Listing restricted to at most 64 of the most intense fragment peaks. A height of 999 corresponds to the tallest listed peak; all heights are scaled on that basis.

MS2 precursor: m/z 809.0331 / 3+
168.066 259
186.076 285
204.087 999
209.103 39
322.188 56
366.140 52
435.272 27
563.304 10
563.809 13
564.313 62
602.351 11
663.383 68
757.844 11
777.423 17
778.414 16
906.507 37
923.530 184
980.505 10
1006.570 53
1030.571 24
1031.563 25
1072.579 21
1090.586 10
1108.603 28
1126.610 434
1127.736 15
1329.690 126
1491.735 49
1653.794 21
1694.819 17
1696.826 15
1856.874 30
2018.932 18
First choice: AHIIEVN[Glycan:HexNAc5Hex3]K 0.90
Chemical formula: C99H165N17O52; Error: -0.6 ppm; Intensity explained: 89%; Protein's organism: Sparus aurata; Precursor neutral mass: 2424.077 Da; Order taken from the database: A1-H2
Assignments: 168.066: oxonium HexNAc-2H2O, 186.076: oxonium HexNAc-H2O, 204.087: oxonium HexNAc, 209.103: b2, 322.188: b3, 366.140: oxonium HexHexNAc, 435.272: b4, 563.809: Y1^2, 564.313: b5, 602.351: y5, 663.383: b6, 777.423: b7, 923.530: Y0, 1126.610: Y1, 1329.690: Y2, 1491.735: Y3, 1653.794: Y4

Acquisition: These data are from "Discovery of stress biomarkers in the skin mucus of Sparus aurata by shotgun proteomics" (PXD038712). Sample origin: Sparus aurata. Recorded for this sample: material: skin mucus; treatment: hypoxia. Digested with trypsin. The measurements were made on Q Exactive.